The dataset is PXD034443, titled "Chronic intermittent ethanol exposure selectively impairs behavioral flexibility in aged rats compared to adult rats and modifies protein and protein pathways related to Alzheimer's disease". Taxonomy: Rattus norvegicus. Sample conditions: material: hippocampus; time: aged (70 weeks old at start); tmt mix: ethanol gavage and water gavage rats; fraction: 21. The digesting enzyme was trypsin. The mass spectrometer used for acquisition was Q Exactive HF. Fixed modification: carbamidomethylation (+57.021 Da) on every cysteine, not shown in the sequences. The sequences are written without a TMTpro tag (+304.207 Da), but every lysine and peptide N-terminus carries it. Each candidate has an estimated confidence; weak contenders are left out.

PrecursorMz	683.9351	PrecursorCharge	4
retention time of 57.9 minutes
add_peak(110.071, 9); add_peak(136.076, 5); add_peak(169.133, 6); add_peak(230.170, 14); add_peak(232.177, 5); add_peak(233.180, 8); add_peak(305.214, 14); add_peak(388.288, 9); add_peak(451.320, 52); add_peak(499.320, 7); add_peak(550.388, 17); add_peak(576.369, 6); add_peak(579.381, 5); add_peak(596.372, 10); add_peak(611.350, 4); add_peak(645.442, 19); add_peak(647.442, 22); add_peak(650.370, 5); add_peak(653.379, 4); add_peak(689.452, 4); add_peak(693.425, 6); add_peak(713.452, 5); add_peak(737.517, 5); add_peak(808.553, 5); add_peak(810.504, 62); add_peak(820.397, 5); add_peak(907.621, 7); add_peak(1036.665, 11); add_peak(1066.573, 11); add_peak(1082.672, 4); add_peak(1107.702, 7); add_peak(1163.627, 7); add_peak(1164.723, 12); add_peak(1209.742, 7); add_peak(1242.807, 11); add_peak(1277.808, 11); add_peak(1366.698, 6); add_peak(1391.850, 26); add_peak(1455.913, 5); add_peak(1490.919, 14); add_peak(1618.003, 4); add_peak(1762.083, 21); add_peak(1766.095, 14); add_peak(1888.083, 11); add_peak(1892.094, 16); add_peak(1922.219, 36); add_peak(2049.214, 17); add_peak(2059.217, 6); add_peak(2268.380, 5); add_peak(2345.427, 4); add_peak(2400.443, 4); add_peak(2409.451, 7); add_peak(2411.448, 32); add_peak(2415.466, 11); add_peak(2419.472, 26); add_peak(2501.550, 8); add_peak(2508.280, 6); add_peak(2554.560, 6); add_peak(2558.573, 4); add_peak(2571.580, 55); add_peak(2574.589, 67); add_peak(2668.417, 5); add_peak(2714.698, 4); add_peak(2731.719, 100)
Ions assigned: y1 at 451.320; y2 at 550.388; y3 at 713.452; y4 at 810.504; y5 at 1242.807; y7 at 1455.913; b1 at 737.517; b2 at 808.553; b3 at 907.621; b4 at 1036.665; b5 at 1107.702; b6 at 1164.723; b7 at 1277.808; b8 at 1391.850; b9 at 1490.919; int(KPY) at 693.425; Imm-Y at 136.076; tag ion at 305.214
Candidate: KAVEAGLNVKPYVK (99%)
Elemental formula: C102[13C]28H218N22[15N]8O31 | Calculated monoisotopic mass: 2731.7106 Da | Error: +0.2 ppm | Intensity explained: 30% | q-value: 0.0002 | From protein: Cytoplasmic aconitate hydratase (Aco1, Q63270) | Location: 455-468